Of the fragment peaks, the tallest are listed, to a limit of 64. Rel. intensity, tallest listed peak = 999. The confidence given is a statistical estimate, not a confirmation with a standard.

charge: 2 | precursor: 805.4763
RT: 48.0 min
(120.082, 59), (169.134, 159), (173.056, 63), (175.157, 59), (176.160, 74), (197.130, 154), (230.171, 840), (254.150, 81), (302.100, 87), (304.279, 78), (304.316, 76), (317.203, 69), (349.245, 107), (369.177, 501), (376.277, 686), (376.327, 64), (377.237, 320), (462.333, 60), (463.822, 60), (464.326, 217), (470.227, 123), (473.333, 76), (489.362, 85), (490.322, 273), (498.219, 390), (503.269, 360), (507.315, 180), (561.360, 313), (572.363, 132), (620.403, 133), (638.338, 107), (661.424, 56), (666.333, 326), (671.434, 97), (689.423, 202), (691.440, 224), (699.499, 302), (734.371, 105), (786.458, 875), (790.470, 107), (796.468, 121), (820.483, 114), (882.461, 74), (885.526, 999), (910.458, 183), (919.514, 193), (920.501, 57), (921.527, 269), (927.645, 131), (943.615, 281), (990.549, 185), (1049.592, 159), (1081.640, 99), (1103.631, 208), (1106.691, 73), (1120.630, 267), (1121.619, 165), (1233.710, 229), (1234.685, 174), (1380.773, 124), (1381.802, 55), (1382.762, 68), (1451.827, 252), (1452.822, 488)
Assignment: [+229.1629]-FLAQTEALMK[+229.1629], probability 0.99
Molecular formula: C68[13C]8H126N14[15N]2O19S
Monoisotopic mass: 1608.9315 Da
Precursor mass error: +4.1 ppm
Matched intensity: 41%
Bonds covered: 9 of 9
Protein's organism: Rattus norvegicus
Observed mass: 1608.938 Da
Termini: one end was not made by the enzyme
Explained peaks:
120.082,Imm-F
230.171,whole tag
349.245,a1
376.277,y1
377.237,b1
462.333,a2
490.322,b2
507.315,y2
561.360,b3
620.403,y3
661.424,a4
689.423,b4
691.440,y4
790.470,b5
796.468,precursor-H2O++
820.483,y5
919.514,b6
921.527,y6
990.549,b7
1049.592,y7
1103.631,b8
1120.630,y8
1233.710,y9
1234.685,b9

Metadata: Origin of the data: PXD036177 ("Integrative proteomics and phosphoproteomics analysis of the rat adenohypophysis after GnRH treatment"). The sample material stems from Rattus norvegicus. Conditions of this sample: material: adenohypophysis; multiplexed conditions: negative control and GnRH (gonadorelin) treated. Protein cleavage by trypsin. Tandem mass spectra were obtained on Q Exactive HF by means of HCD fragmentation.